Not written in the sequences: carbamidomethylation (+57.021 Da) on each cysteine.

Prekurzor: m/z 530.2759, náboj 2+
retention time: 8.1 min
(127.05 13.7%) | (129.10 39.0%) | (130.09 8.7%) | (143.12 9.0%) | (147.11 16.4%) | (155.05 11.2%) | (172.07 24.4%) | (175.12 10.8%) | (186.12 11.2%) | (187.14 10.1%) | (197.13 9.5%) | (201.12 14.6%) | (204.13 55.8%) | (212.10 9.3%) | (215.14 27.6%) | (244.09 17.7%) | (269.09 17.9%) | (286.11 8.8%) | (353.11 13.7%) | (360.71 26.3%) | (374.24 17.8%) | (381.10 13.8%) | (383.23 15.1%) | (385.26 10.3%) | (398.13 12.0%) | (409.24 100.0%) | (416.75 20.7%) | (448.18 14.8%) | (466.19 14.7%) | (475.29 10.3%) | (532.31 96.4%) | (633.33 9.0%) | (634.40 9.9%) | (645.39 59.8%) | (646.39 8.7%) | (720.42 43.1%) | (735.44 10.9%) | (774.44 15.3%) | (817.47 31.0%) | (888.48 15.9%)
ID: GNNELGTAVGK (99%)
PTMs: none; Precursor error: +1.5 ppm; Bond coverage: 8 of 10; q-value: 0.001; Protein's organism: Saccharomyces cerevisiae; Peptide ends: one end was not made by the enzyme
What each peak is: y_1-18 = 129.10, y_1-17 = 130.09, y_1 = 147.11, b_2-17 = 155.05, b_2 = 172.07, y_2-18 = 186.12, y_2 = 204.13, int NE = 244.09, b_3-17 = 269.09, b_3 = 286.11, y_4 = 374.24, b_4-17 = 398.13, y_5 = 475.29, y_6 = 532.31, y_7 = 645.39, y_8 = 774.44, y_9 = 888.48

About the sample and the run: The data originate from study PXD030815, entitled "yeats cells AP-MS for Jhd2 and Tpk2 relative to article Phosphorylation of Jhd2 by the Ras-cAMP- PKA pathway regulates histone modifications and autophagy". Organism(s): Saccharomyces cerevisiae. The sample: material: affinity-purified protein complexes from cell lysate; medium: YPD rich medium; time: grown to OD600 1.0; extract: anti-FLAG or IgG bead affinity purification, on-bead trypsin digest. The peptides result from digestion with trypsin. Recorded with HCD fragmentation (instrument: Q Exactive HF).